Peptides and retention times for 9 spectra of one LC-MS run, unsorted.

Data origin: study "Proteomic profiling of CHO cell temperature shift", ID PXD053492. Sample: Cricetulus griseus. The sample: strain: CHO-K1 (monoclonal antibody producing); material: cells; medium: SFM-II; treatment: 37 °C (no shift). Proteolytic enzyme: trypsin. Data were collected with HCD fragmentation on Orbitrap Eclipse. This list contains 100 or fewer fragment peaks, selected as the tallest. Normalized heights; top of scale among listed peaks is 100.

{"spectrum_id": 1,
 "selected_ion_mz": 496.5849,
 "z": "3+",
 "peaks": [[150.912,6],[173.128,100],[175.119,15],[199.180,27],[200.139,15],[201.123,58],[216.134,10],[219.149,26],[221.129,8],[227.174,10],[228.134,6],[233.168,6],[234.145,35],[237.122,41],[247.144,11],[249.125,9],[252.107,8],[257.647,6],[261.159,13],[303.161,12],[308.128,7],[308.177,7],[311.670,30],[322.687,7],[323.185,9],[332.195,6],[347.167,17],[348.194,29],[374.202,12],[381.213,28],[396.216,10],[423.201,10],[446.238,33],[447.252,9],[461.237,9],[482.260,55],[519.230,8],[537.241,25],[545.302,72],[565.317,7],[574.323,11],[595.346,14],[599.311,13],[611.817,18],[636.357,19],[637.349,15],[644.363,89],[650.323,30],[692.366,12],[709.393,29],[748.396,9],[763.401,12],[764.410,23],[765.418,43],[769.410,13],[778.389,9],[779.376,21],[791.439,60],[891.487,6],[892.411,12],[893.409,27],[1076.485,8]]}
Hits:
- N(+0.98)GIHNLENITFSK	strong
Identified fragments: 234.145 y2, 381.213 y3, 482.260 y4, 595.346 y5, 709.393 y6, 423.201 b4, 537.241 b5, 650.323 b6, 779.376 b7, 893.409 b8, 216.134 y2-H2O, 692.366 y6-NH3, 519.230 b5-H2O
Elution time: 79.2 minutes

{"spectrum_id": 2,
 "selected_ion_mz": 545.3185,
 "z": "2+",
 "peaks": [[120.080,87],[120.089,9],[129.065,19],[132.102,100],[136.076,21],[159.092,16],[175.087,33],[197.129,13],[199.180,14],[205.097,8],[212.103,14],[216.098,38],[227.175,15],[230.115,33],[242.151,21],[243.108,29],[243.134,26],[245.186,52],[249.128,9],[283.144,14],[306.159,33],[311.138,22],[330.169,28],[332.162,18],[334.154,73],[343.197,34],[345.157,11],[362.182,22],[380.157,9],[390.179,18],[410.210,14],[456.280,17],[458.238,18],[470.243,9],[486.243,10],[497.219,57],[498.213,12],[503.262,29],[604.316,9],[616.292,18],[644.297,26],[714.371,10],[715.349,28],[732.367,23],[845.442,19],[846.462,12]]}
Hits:
- GANFITQILL	very strong
Identified fragments: 132.102 y1, 245.186 y2, 129.065 b2, 243.108 b3, 390.179 b4, 503.262 b5, 604.316 b6, 732.367 b7, 845.442 b8, 227.175 y2-H2O, 486.243 b5-NH3, 715.349 b7-NH3, 362.182 a4, 343.197 int ITQ, 456.280 int ITQI, 120.080 imm. F
Elution time: 135.3 minutes

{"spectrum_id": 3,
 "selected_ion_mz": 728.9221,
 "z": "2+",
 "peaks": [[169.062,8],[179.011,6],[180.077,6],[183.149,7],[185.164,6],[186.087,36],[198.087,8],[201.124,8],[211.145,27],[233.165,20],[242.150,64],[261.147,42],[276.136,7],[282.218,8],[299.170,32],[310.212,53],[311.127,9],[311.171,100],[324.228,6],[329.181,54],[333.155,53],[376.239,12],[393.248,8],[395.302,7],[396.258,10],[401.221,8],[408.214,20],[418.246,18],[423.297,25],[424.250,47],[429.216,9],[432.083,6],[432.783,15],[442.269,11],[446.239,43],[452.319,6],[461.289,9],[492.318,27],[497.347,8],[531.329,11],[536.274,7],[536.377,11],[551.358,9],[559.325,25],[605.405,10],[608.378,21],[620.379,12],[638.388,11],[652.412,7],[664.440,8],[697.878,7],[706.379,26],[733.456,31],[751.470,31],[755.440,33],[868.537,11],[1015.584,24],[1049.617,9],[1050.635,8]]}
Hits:
- IQSIPLVIGQFLE	very strong
Identified fragments: 261.147 y2, 408.214 y3, 536.274 y4, 706.379 y6, 1015.584 y9, 242.150 b2, 329.181 b3, 442.269 b4, 652.412 b6, 751.470 b7, 1049.617 b10, 311.171 b3-H2O, 424.250 b4-H2O, 733.456 b7-H2O, 183.149 int IP-CO, 186.087 int GQ, 201.124 int SI, 211.145 int IP, 276.136 int QF, 299.170 int IGQ, 310.212 int PLV, 324.228 int IPL, 333.155 int GQF, 423.297 int IPLV, 446.239 int IGQF, 608.378 int PLVIGQ
Elution time: 139.6 minutes

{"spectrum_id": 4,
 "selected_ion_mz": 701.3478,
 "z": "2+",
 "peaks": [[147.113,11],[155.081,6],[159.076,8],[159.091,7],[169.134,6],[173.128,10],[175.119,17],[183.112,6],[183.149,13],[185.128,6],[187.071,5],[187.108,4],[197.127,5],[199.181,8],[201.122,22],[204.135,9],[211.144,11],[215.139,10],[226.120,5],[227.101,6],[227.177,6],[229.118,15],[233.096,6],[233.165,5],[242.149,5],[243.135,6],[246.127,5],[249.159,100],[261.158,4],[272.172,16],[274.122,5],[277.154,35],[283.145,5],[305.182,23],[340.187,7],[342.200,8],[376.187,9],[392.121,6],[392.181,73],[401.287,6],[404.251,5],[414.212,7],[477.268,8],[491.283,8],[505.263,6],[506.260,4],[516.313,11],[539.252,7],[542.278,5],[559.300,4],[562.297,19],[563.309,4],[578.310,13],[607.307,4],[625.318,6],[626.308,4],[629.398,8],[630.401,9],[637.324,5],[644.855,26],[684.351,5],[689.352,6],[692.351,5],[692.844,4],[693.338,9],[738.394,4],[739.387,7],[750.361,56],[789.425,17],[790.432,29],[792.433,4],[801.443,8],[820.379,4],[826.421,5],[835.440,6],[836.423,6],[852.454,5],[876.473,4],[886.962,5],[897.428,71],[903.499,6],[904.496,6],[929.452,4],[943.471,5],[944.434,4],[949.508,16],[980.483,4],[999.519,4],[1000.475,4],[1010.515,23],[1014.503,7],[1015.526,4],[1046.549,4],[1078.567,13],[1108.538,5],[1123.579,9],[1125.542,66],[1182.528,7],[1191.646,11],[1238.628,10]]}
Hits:
- YLDLFGDSSVTGK	very strong
Identified fragments: 147.113 y1, 204.135 y2, 305.182 y3, 404.251 y4, 491.283 y5, 578.310 y6, 693.338 y7, 750.361 y8, 897.428 y9, 1010.515 y10, 1125.542 y11, 1238.628 y12, 277.154 b2, 392.181 b3, 505.263 b4, 187.108 y2-NH3, 249.159 a2, 477.268 a4, 692.351 precursor-H2O++, 692.844 precursor-NH3++, 159.076 int TG, 173.128 int VT-CO, 183.112 int VT-H2O, 201.122 int VT, 229.118 int LD, 233.165 int LF-CO, 261.158 int LF, 342.200 int LDL, 376.187 int DLF
Elution time: 94.5 minutes

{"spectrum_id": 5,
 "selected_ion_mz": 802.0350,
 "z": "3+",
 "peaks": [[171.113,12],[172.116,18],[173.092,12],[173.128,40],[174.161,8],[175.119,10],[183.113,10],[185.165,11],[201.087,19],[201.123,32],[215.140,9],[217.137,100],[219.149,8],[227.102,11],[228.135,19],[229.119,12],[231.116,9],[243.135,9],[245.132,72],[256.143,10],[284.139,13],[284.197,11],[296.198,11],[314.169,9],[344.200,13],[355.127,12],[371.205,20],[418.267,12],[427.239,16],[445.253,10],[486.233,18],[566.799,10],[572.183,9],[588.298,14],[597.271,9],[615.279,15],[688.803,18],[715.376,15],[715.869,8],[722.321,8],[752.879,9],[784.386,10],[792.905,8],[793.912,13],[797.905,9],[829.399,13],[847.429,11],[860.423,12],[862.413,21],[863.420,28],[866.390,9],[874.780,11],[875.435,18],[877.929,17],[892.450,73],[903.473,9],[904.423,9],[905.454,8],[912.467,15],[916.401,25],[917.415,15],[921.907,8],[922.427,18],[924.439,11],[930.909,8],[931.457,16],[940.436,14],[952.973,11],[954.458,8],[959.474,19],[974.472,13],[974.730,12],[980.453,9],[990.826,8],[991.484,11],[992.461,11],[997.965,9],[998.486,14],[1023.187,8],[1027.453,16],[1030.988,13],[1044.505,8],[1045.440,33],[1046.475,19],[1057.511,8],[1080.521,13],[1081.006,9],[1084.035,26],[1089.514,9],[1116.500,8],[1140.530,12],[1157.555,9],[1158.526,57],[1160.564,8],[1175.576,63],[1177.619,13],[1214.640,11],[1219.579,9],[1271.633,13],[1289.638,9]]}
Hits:
- MLVTVEEDDTILEDSVEN(+0.98)HSK	very strong
Identified fragments: 371.205 y3, 486.233 y4, 615.279 y5, 916.401 y8, 1045.440 y9, 1158.526 y10, 1271.633 y11, 866.390 y15++, 930.909 y16++, 980.453 y17++, 245.132 b2, 344.200 b3, 445.253 b4, 917.415 b8, 597.271 y5-H2O, 1140.530 y10-H2O, 921.907 y16-H2O++, 427.239 b4-H2O, 784.386 b7-H2O, 217.137 a2
Elution time: 92.2 minutes

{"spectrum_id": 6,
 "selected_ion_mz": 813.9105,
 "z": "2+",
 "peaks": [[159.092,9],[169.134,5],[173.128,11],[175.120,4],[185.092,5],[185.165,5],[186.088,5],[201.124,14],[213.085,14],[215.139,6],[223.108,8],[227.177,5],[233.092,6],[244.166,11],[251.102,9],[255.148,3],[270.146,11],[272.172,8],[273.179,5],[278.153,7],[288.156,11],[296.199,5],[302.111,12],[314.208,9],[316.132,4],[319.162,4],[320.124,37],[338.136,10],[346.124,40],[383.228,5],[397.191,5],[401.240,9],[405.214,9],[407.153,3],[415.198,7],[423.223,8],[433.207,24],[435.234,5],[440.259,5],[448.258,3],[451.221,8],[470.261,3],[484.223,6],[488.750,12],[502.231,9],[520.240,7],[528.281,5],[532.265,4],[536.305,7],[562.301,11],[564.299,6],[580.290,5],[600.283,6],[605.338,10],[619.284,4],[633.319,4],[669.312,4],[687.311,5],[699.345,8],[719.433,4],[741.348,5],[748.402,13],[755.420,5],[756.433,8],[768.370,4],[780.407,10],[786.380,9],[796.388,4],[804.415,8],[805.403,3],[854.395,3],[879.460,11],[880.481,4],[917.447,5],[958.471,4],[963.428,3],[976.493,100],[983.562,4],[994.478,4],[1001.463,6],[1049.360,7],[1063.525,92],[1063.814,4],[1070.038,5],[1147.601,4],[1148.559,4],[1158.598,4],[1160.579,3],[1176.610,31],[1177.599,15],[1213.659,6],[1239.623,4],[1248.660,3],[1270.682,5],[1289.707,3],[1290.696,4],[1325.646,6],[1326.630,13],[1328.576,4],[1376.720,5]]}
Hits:
- YSSLLSPMSVNAVMK	very strong
Identified fragments: 278.153 y2, 448.258 y4, 562.301 y5, 976.493 y9, 488.750 y9++, 1063.525 y10, 532.265 y10++, 1176.610 y11, 1289.707 y12, 1376.720 y13, 251.102 b2, 338.136 b3, 451.221 b4, 564.299 b5, 1158.598 y11-H2O, 580.290 y11-NH3++, 233.092 b2-H2O, 320.124 b3-H2O, 433.207 b4-H2O, 633.319 b6-H2O, 223.108 a2, 423.223 a4, 536.305 a5, 805.403 precursor-NH3++, 173.128 int SL-CO, 185.092 int SP, 186.088 int NA, 201.124 int SL, 227.177 int LL, 270.146 int SSL-H2O, 288.156 int SSL, 296.199 int SLL-H2O, 314.208 int SLL, 316.132 int SPM, 401.240 int SSLL, 415.198 int PMSV, 600.283 int PMSVNA
Elution time: 97.4 minutes

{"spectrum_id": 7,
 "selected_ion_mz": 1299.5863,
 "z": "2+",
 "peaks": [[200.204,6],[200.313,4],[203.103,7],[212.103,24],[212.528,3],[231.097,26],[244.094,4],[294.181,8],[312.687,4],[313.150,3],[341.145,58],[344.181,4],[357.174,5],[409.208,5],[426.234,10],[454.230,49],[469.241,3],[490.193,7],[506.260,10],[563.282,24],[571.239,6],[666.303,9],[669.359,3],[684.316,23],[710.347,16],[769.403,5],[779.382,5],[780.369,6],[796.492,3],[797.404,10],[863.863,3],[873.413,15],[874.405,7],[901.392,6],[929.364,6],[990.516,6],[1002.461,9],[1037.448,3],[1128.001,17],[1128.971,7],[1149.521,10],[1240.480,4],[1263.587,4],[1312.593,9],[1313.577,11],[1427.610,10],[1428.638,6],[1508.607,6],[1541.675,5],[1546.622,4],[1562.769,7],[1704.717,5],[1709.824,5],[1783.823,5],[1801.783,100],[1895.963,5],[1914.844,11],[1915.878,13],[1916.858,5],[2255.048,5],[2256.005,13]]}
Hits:
- TEIPNELPYNDYFEYFGPDFK	very strong
Identified fragments: 294.181 y2, 409.208 y3, 506.260 y4, 563.282 y5, 710.347 y6, 873.413 y7, 1002.461 y8, 1149.521 y9, 1312.593 y10, 1427.610 y11, 1541.675 y12, 1704.717 y13, 1801.783 y14, 901.392 y14++, 1914.844 y15, 1128.001 y18++, 231.097 b2, 344.181 b3, 684.316 b6, 797.404 b7, 666.303 b6-H2O, 779.382 b7-H2O, 780.369 b7-NH3, 203.103 a2, 769.403 a7, 212.103 int PN, 244.094 int NE, 341.145 int PNE, 357.174 int NEL, 454.230 int EIPN, 490.193 int PYND
Elution time: 130.3 minutes

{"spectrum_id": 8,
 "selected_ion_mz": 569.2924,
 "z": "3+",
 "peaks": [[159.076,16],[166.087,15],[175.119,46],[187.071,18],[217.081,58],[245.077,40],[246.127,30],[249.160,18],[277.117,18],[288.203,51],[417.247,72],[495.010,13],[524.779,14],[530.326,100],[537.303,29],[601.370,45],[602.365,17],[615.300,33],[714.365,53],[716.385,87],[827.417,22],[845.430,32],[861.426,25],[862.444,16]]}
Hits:
- DELKEVFEDALEIR	very strong
Identified fragments: 175.119 y1, 288.203 y2, 417.247 y3, 530.326 y4, 601.370 y5, 716.385 y6, 845.430 y7, 245.077 b2, 615.300 b5, 714.365 b6, 861.426 b7, 827.417 y7-H2O, 217.081 a2, 159.076 int DA-CO, 187.071 int DA, 277.117 int FE
Elution time: 114.4 minutes

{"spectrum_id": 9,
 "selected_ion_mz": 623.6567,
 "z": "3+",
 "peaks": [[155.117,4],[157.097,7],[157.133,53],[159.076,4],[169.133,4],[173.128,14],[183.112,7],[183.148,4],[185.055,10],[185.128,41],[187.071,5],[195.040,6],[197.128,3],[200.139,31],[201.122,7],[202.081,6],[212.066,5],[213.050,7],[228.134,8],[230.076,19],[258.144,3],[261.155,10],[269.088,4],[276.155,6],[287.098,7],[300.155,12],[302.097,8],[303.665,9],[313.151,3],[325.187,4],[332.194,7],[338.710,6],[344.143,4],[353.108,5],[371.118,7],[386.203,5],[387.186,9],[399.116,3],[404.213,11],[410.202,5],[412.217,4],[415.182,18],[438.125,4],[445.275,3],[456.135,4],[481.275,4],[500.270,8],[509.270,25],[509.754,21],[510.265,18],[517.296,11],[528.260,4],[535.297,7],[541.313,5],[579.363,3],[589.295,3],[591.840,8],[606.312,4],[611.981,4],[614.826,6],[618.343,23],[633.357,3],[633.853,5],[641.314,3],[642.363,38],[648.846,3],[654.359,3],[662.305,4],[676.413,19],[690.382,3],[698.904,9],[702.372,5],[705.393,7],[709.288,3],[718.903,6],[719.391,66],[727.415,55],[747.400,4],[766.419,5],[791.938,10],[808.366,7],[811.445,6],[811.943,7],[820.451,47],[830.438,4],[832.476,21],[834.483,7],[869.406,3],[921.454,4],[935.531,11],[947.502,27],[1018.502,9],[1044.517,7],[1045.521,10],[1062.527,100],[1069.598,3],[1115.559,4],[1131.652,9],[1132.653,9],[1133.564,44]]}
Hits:
- DNGEGITLFRPSHLANK	very strong
Identified fragments: 261.155 y2, 332.194 y3, 445.275 y4, 766.419 y7, 535.297 y9++, 591.840 y10++, 642.363 y11++, 698.904 y12++, 727.415 y13++, 791.938 y14++, 820.451 y15++, 230.076 b2, 287.098 b3, 633.357 y11-H2O++, 633.853 y11-NH3++, 718.903 y13-NH3++, 811.445 y15-H2O++, 212.066 b2-H2O, 213.050 b2-NH3, 269.088 b3-H2O, 399.116 b4-NH3, 456.135 b5-NH3, 202.081 a2, 300.155 int EGI, 811.943 y15-H2O++ isotope
Elution time: 63.5 minutes